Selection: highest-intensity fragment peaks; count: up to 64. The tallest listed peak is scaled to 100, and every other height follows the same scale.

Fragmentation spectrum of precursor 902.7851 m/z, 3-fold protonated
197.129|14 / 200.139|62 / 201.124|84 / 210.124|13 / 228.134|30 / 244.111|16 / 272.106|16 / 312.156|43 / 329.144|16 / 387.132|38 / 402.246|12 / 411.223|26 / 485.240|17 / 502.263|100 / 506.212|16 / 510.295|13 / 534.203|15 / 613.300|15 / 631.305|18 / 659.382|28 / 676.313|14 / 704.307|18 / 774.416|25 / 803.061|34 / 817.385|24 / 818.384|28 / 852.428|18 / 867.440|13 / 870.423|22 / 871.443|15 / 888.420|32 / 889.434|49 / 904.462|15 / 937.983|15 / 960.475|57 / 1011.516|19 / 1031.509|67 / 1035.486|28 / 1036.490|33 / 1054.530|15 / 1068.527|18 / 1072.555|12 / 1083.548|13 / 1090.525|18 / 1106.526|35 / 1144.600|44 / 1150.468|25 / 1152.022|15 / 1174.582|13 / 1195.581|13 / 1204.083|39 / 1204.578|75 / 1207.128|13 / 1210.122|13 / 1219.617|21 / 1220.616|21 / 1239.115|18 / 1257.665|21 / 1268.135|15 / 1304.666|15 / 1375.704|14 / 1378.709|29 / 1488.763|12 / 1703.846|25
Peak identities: -
Best candidate: unassigned
Neutral mass: 2705.333 Da

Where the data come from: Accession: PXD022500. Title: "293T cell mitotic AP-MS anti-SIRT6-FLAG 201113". This one is from Homo sapiens. The sample: strain: HEK293T; material: cells; treatment: paclitaxel (mitotic arrest); time: mitosis; medium: DMEM with 10% fetal bovine serum; extract: anti-FLAG immunoprecipitation, in-gel digest. The proteins underwent trypsin digestion. Recorded with HCD fragmentation (instrument: Q Exactive HF).